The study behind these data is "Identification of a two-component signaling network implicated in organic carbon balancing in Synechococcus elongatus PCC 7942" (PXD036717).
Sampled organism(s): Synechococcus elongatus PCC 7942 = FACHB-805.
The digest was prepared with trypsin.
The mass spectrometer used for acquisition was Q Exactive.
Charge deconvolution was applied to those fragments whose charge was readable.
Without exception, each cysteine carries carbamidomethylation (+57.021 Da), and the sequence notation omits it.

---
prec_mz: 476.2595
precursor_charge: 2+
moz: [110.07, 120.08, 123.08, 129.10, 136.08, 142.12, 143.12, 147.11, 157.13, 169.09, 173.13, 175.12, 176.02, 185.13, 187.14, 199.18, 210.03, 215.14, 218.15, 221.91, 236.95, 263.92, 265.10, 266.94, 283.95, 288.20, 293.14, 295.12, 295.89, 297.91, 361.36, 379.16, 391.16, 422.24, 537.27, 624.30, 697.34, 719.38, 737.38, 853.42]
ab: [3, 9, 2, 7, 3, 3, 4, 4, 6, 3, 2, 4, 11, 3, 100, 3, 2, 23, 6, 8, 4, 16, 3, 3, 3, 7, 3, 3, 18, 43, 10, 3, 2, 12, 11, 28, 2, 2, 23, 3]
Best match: TLISN(+0.98)GFAK
Confidence: 0.99
Modifications: deamidation on N5 | Theoretical neutral mass: 950.5073 Da | Explained intensity: 56% | Taxon: Synechococcus elongatus
Fragment assignments:
| m/z | ion |
|---|---|
| 147.11 | y1 |
| 218.15 | y2 |
| 422.24 | y4 |
| 537.27 | y5 |
| 624.30 | y6 |
| 737.38 | y7 |
| 215.14 | b2 |
| 129.10 | y1-H2O |
| 719.38 | y7-H2O |
| 187.14 | a2 |
| 391.16 | int(N(+0.98)GFA) |
| 120.08 | imm F |